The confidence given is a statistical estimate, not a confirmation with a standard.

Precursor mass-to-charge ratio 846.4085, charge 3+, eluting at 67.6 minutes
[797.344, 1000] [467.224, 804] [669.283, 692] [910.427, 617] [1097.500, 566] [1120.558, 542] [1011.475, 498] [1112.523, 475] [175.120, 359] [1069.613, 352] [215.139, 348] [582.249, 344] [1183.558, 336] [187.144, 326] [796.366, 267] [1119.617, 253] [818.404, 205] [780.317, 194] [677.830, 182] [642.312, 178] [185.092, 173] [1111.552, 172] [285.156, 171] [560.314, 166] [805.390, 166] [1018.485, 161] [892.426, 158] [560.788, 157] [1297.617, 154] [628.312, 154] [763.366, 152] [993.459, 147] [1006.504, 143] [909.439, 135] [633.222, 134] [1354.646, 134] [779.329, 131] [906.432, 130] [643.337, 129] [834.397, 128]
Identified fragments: 175.120 (y1+), 467.224 (y3+), 582.249 (y4+), 669.283 (y5+), 797.344 (y6+), 910.427 (y7+), 1011.475 (y8+), 1112.523 (y9+), 1183.558 (y10+), 215.139 (b2+), 1120.558 (b10+), 560.788 (b10++), 642.312 (b11++), 1354.646 (b12+), 677.830 (b12++), 779.329 (y6-H2O+), 780.317 (y6-NH3+), 993.459 (y8-H2O+), 818.404 (b7-NH3+), 805.390 (b15-H2O++), 187.144 (a2+)
ID: LTFTEKDGIDYAATTIQSN[+0.9840]YER, probability 99%
Modified residues: deamidation on N19 | Formula: C111H169N27O41 | Explained intensity: 68% | Backbone bonds with an ion: 12 of 21 | Protein: Manganese stabilising protein (PsbO, D8LG03) | Taxon: Ectocarpus siliculosus | Precursor neutral mass: 2536.204 Da | Order not fixed by the main ion series: L1-T2, F3-D10, Y20-E21

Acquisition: The sample was prepared from Ectocarpus siliculosus. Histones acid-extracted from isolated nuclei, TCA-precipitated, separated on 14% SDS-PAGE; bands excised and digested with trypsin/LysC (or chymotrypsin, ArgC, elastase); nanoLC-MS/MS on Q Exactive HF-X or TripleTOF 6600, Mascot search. Recorded for this sample: strain: Ec32; material: histones from isolated nuclei; extract: acid-extracted histones, SDS-PAGE gel band, protease digest. The proteins underwent trypsin digestion. Mass spectrometer Q Exactive HF-X, fragmentation HCD.